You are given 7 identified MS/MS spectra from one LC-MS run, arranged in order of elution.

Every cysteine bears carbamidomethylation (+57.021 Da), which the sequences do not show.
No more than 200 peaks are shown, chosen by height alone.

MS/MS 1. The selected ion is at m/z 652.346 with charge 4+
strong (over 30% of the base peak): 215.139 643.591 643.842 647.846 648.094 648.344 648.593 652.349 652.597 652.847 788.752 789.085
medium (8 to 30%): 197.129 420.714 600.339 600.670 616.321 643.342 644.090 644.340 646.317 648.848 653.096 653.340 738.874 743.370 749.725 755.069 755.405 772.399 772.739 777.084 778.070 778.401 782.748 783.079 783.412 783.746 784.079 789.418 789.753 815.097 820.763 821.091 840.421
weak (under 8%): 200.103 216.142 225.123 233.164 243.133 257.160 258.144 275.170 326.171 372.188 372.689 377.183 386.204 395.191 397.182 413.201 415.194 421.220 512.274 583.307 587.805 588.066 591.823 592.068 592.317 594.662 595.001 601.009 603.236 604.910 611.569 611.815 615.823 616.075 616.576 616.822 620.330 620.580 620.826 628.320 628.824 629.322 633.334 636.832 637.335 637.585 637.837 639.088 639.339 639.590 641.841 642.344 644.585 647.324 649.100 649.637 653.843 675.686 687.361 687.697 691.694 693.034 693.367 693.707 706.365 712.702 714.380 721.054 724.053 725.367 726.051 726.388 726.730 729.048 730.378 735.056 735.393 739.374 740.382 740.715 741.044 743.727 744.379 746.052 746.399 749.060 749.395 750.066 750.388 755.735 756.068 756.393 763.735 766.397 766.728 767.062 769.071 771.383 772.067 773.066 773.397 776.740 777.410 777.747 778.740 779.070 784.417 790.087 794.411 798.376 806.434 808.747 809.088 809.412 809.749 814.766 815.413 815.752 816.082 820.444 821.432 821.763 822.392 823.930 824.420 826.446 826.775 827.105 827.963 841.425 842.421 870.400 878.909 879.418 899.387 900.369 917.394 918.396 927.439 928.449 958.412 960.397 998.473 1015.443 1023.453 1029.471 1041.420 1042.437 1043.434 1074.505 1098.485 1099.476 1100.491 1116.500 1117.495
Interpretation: ELTSVYDSRARERLRQIEEQK (prob. 90%)
Mods: none; Elemental formula: C109H184N36O38; Calculated monoisotopic mass: 2605.3572 Da; Matched intensity: 50%
Fragment assignments:
y2+ +QK	275.17
y9++	600.34
y16+++	693.03
y17+++ +V	726.05
y18+++ +S	755.07
y19+++ +T	788.75
y20+++ +L	826.45
b2+ +EL	243.13
b18+++	735.06
b19+++ +E	778.07
b20+++ +Q	820.76
y2-H2O+	257.16
y2-NH3+	258.14
y3-H2O+	386.20
y5-H2O+	628.32
y5-NH3+	629.32
y6-H2O+	756.39
y9-NH3++	591.82
b2-H2O+	225.12
b3-H2O+	326.17
b4-H2O+	413.20
b5-H2O+	512.27
a2+	215.14
precursor-H2O++++	647.85
precursor-NH3++++	648.09
precursor++++	652.35
a2+ isotope	216.14
precursor-NH3++++ isotope	648.34
precursor-NH3++++ 2nd isotope	648.59
precursor-NH3++++ 3rd isotope	648.85
precursor++++ isotope	652.60
precursor++++ 2nd isotope	652.85
precursor++++ 3rd isotope	653.10
y16+++ isotope	693.37
y16+++ 2nd isotope	693.71
b18+++ isotope	735.39
y18+++ isotope	755.41
y18+++ 2nd isotope	755.74
y18+++ 3rd isotope	756.07
b19+++ isotope	778.40
b19+++ 2nd isotope	778.74
b19+++ 3rd isotope	779.07
y19+++ isotope	789.09
y19+++ 2nd isotope	789.42
y19+++ 3rd isotope	789.75
b20+++ isotope	821.09
b20+++ 2nd isotope	821.43
b20+++ 3rd isotope	821.76
y20+++ isotope	826.78
y20+++ 2nd isotope	827.11

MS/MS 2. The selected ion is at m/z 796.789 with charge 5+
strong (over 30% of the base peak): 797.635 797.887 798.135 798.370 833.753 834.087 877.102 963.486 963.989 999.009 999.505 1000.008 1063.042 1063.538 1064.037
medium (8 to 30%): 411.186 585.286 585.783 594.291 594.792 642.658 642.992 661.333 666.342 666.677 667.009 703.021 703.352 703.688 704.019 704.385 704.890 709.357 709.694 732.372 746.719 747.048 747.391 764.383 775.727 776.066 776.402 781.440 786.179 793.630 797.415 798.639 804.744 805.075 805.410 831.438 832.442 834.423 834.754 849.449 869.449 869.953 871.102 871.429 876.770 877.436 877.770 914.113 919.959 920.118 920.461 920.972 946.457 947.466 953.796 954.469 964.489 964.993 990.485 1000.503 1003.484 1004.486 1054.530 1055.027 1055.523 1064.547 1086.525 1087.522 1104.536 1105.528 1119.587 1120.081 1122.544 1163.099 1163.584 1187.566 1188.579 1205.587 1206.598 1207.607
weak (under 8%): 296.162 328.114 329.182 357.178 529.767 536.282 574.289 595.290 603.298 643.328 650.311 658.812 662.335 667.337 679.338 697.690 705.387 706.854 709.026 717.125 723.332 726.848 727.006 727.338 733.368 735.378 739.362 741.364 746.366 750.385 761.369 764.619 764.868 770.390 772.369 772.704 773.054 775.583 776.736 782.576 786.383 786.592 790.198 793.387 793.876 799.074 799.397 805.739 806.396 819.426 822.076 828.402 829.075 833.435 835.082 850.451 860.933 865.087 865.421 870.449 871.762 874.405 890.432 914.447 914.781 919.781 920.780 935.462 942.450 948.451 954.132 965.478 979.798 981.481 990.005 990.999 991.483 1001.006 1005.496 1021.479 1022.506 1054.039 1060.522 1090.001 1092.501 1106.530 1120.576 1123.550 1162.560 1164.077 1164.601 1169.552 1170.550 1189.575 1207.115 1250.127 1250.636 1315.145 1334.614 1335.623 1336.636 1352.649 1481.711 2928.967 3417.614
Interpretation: EALDIHAVDGTTEESSSLQASTTNDSGYRARISQLEK (prob. 90%)
Mods: none; Elemental formula: C164H267N49O66; Calculated monoisotopic mass: 3978.9043 Da; Matched intensity: 60%
Fragment assignments:
y12++	704.39
y15++ +TND	869.45
y16++ +T	919.96
y17++ +S	963.49
y17+++	642.66
y18++ +A	999.01
y18+++	666.34
y19++ +Q	1063.04
y19+++	709.03
y20++ +L	1119.59
y20+++	746.72
y21++ +S	1163.10
y21+++	775.73
y22++ +S	1206.60
y22+++	804.74
y23++ +S	1250.13
y23+++	833.75
y24+++ +E	876.77
y25+++ +E	919.78
b6+	679.34
b7+ +A	750.39
b8+ +V	849.45
b10+ +DG	1021.48
b11+ +T	1122.54
b13+ +TE	1352.65
y15-NH3++	860.93
y17-H2O++	954.47
y18-H2O++	990.01
y18-NH3++	990.49
y19-H2O++	1054.04
y19-NH3++	1054.53
b3-H2O+	296.16
b4-H2O+	411.19
b6-H2O+	661.33
b7-H2O+	732.37
b8-H2O+	831.44
b9-H2O+	946.46
b10-H2O+	1003.48
b11-H2O+	1104.54
b12-H2O+	1205.59
b12-H2O++	603.30
b13-H2O+	1334.61
precursor-NH3^5	793.39
int(SLQ)	329.18
y17+++ isotope	642.99
y17+++ 2nd isotope	643.33
b6-H2O+ isotope	662.34
y18+++ isotope	666.68
y18+++ 2nd isotope	667.01
y12++ isotope	704.89
y12++ 2nd isotope	705.39
y19+++ isotope	709.36
y19+++ 2nd isotope	709.69
y20+++ isotope	747.05
y21+++ isotope	776.07
y21+++ 2nd isotope	776.40
y21+++ 3rd isotope	776.74
y22+++ isotope	805.08
y22+++ 2nd isotope	805.41
y22+++ 3rd isotope	805.74
b8-H2O+ isotope	832.44
y23+++ isotope	834.09
y23+++ 2nd isotope	834.42
y23+++ 3rd isotope	834.75
b8+ isotope	850.45
y15++ isotope	869.95
y15++ 2nd isotope	870.45
y24+++ isotope	877.10
y24+++ 2nd isotope	877.44
y24+++ 3rd isotope	877.77
y25+++ isotope	920.12
y25+++ 2nd isotope	920.46
b9-H2O+ isotope	947.47
y17++ isotope	963.99
y17++ 2nd isotope	964.49
y17++ 3rd isotope	964.99
y18++ isotope	999.51
y18++ 2nd isotope	1000.01
y18++ 3rd isotope	1000.50
b10-H2O+ isotope	1004.49
b10-H2O+ 2nd isotope	1005.50
y19-NH3++ isotope	1055.03
y19-NH3++ 2nd isotope	1055.52
y19++ isotope	1063.54
y19++ 2nd isotope	1064.04
y19++ 3rd isotope	1064.55
y20++ isotope	1120.08
y20++ 2nd isotope	1120.58
b11+ isotope	1123.55
y23++ isotope	1250.64
b13-H2O+ isotope	1335.62
b13-H2O+ 2nd isotope	1336.64

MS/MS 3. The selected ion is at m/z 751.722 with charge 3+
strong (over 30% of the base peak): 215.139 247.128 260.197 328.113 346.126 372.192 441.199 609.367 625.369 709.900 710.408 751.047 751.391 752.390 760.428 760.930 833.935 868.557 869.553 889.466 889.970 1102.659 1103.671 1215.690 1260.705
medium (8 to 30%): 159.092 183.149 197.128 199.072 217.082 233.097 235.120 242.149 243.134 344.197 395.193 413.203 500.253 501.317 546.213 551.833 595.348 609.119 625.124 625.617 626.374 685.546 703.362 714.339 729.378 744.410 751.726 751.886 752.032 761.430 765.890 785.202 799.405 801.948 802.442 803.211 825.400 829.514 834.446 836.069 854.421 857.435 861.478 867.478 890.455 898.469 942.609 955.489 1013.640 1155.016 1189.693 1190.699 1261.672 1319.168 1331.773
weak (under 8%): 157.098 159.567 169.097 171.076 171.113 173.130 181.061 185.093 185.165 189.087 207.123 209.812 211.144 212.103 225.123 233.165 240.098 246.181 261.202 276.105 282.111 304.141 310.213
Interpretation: ESELQM(ox)TSAASPHPGLLLDLK (prob. 99%)
Mods: oxidation on M6; Elemental formula: C97H161N25O34S; Calculated monoisotopic mass: 2252.1358 Da; Matched intensity: 52%
Fragment assignments:
y2+ +LK	260.20
y8+	868.56
y10+ +PH	1102.66
y10++	551.83
y11+ +S	1189.69
y11++	595.35
y13+ +AA	1331.77
y14++ +S	709.90
y15++ +T	760.43
y16++ +M(ox)	833.94
b2+ +ES	217.08
b3+ +E	346.13
y16-CH4SO++	801.95
y17-NH3++	889.47
b2-H2O+	199.07
b3-H2O+	328.11
b4-H2O+	441.20
a2+	189.09
int(SP-CO)	157.10
int(GL)	171.11
int(SP)	185.09
int(PH-CO)	207.12
int(EL-CO)	215.14
int(EL-H2O)	225.12
int(PH)	235.12
int(LQ)	242.15
int(EL)	243.13
y2+ isotope	261.20
y14++ isotope	710.41
y15++ isotope	760.93
y15++ 2nd isotope	761.43
y16-CH4SO++ isotope	802.44
y8+ isotope	869.55
y17-NH3++ isotope	889.97
y10+ isotope	1103.67
y11+ isotope	1190.70

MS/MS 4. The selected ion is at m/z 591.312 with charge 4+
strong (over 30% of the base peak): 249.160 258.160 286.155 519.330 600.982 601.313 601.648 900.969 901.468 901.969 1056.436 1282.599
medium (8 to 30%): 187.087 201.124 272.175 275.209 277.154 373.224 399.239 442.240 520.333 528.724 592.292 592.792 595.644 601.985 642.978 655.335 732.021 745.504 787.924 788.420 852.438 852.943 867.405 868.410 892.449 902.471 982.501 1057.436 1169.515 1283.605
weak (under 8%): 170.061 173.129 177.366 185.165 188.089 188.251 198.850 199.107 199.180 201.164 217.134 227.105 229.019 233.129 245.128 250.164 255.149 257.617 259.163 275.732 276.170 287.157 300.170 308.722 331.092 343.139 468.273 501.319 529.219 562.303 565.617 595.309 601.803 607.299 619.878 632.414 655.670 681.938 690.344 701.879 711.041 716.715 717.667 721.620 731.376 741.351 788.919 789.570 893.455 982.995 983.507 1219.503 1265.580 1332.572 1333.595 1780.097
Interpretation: VWIYPEGTRNDNGDLLPFKK (prob. 90%)
Mods: none; Elemental formula: C109H164N28O31; Calculated monoisotopic mass: 2361.2117 Da; Matched intensity: 66%
Fragment assignments:
y2+ +KK	275.21
y4+ +PF	519.33
y5+ +L	632.41
y6+ +L	745.50
y14++	787.92
y15++ +E	852.44
y16++ +P	900.97
y16+++	600.98
y17++ +Y	982.50
y17+++	655.34
b2+ +VW	286.16
b3+ +I	399.24
b4+ +Y	562.30
y4-H2O+	501.32
y16-NH3++	892.45
a2+	258.16
int(PE-CO)	199.11
int(PF-CO)	217.13
int(PE)	227.11
int(PF)	245.13
int(IY-CO)	249.16
int(WI-CO)	272.18
int(FK)	276.17
int(IY)	277.15
int(WI)	300.17
int(PFK)	373.22
int(IY-CO) isotope	250.16
a2+ isotope	259.16
b2+ isotope	287.16
y4+ isotope	520.33
y16+++ isotope	601.31
y16+++ 2nd isotope	601.65
y16+++ 3rd isotope	601.99
y17+++ isotope	655.67
y14++ isotope	788.42
y14++ 2nd isotope	788.92
y15++ isotope	852.94
y16++ isotope	901.47
y16++ 2nd isotope	901.97
y16++ 3rd isotope	902.47
y17++ isotope	983.00

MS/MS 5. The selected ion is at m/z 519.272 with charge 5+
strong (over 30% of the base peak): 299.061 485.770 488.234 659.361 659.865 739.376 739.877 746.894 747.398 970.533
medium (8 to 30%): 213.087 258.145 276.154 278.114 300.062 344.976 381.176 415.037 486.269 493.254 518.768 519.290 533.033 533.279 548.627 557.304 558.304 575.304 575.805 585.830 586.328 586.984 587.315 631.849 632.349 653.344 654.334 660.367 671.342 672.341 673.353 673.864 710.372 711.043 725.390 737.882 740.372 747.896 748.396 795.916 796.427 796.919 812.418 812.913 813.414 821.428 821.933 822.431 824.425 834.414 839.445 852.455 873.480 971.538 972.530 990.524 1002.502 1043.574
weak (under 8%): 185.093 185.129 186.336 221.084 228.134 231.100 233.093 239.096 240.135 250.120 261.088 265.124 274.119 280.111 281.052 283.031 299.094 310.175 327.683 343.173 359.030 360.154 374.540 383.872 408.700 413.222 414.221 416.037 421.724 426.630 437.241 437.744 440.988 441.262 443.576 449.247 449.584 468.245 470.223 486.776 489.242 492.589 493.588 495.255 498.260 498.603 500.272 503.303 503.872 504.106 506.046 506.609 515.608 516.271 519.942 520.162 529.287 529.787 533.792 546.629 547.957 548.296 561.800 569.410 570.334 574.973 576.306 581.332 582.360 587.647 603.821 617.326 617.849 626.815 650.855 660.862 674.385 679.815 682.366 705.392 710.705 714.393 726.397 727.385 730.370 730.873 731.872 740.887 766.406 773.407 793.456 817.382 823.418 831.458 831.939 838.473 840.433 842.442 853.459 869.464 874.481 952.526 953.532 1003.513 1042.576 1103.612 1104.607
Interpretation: YNTIRADPALCFLERVGKPDEK (prob. 99%)
Mods: only the fixed ones; Elemental formula: C114H182N32O35S; Calculated monoisotopic mass: 2591.3166 Da; Matched intensity: 27%
Fragment assignments:
y2+ +EK	276.15
y4+ +PD	488.23
y6+ +GK	673.35
y7+++ +V	258.15
y8+++ +R	310.18
y9++ +E	529.29
y10++ +L	585.83
y11++ +F	659.36
y12++ +C	739.38
y12+++	493.25
y13++ +L	795.92
y15+++ +PA	586.98
b2+ +YN	278.11
b7+	834.41
b9+ +PA	1002.50
y4-H2O+	470.22
y11-NH3++	650.86
y12-H2O++	730.37
y12-NH3++	730.87
b2-NH3+	261.09
b7-NH3+	817.38
b7-H2O++	408.70
a2+	250.12
int(RAD)	343.17
y4+ isotope	489.24
y12+++ isotope	493.59
y9++ isotope	529.79
y10++ isotope	586.33
y15+++ isotope	587.32
y15+++ 2nd isotope	587.65
y11++ isotope	659.87
y11++ 2nd isotope	660.37
y12++ isotope	739.88
b9+ isotope	1003.51

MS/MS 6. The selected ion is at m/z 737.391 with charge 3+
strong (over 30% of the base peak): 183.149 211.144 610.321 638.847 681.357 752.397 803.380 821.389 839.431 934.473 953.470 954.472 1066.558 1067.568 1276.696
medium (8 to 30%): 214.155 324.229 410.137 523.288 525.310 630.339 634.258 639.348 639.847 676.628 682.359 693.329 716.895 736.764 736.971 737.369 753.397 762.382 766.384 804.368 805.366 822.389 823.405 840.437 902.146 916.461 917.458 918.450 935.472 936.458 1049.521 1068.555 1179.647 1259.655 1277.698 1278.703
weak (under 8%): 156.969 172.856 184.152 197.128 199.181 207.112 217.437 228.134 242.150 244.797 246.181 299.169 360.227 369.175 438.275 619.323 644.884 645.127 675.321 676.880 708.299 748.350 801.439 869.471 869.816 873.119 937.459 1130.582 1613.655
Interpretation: QIYMDLGIPILNSAASYNVK (prob. 99%)
Mods: none; Elemental formula: C100H160N24O30S; Calculated monoisotopic mass: 2209.1453 Da; Matched intensity: 80%
Fragment assignments:
y2+ +VK	246.18
y3+ +N	360.23
y4+ +Y	523.29
y5+ +S	610.32
y6+ +A	681.36
y7+ +A	752.40
y8+ +S	839.43
y9+ +N	953.47
y10+ +L	1066.56
y11+ +I	1179.65
y12+ +P	1276.70
y12++	638.85
b2+ +QI	242.15
b7+	821.39
b8+ +I	934.47
y9-NH3+	936.46
y10-NH3+	1049.52
y12-NH3+	1259.66
y12-NH3++	630.34
b5-NH3+	634.26
b7-H2O+	803.38
b7-NH3+	804.37
b8-H2O+	916.46
b8-NH3+	917.46
a2+	214.16
int(IP-CO)	183.15
int(IP)	211.14
int(LN)	228.13
int(IPI)	324.23
int(YMD)	410.14
int(PILN)	438.28
int(IP-CO) isotope	184.15
y12++ isotope	639.35
y12++ 2nd isotope	639.85
y6+ isotope	682.36
y7+ isotope	753.40
b7-NH3+ isotope	805.37
b7+ isotope	822.39
y8+ isotope	840.44
b8+ isotope	935.47
y9-NH3+ isotope	937.46
y9+ isotope	954.47
y10+ isotope	1067.57
y12+ isotope	1277.70
y12+ 2nd isotope	1278.70

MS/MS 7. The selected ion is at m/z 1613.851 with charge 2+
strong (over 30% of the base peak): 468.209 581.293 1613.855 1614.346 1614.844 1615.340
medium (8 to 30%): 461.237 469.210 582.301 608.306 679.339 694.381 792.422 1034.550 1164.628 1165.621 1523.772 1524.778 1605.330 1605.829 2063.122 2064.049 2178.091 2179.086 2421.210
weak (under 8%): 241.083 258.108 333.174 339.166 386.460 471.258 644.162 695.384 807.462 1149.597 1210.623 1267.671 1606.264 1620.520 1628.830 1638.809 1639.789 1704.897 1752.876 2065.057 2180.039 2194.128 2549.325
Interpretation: (pyro)-QVQELIINKDPTLLDNFLDEIIAFQADK (prob. 99%)
Mods: cyclisation to pyroglutamate on the N-terminus; Elemental formula: C147H232N34O47; Calculated monoisotopic mass: 3225.6809 Da; Matched intensity: 83%
Fragment assignments:
y3+ +ADK	333.17
y4+ +Q	461.24
y5+ +F	608.31
y6+ +A	679.34
y7+ +I	792.42
y9+ +EI	1034.55
y10+ +D	1149.60
y13+ +NFL	1523.77
y14+ +D	1638.81
y19+	2178.09
y21++ +NK	1210.62
b3+ +(pyro)-QVQ	339.17
b4+ +E	468.21
b5+ +L	581.29
b6+ +I	694.38
b7+ +I	807.46
b10+ +NKD	1164.63
precursor-NH3++	1605.33
precursor++	1613.86
int(QE)	258.11
int(INKD)	471.26
b4+ isotope	469.21
b5+ isotope	582.30
b6+ isotope	695.38
y13+ isotope	1524.78
precursor-NH3++ isotope	1605.83
precursor++ isotope	1614.35
precursor++ 2nd isotope	1614.84
precursor++ 3rd isotope	1615.34
y19+ isotope	2179.09

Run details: Organism: Homo sapiens. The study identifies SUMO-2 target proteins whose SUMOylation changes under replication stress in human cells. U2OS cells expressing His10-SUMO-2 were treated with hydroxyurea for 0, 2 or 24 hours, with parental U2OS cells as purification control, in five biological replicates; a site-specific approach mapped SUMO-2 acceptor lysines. Sample details: strain: U2OS; treatment: hydroxyurea; time: 2 h; extract: His10-SUMO-2 conjugate purification (denaturing). Proteolytic enzyme: trypsin. Fragmentation: HCD.